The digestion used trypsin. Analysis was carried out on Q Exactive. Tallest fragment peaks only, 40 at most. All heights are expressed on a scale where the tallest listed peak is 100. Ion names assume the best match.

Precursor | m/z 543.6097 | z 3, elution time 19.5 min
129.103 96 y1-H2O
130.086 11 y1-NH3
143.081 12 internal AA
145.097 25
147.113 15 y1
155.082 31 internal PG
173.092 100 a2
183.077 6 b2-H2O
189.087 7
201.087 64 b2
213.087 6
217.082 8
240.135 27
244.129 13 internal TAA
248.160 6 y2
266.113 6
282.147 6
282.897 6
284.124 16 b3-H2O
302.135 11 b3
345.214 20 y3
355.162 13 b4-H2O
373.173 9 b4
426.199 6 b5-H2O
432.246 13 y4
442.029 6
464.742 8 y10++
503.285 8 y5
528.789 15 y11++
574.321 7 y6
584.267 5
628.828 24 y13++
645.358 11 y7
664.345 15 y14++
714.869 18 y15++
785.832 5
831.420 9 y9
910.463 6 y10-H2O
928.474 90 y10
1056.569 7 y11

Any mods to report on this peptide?
No, none.

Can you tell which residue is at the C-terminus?
Lysine (K)

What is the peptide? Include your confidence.
1) AETAAEKPGEAAASPTK	99%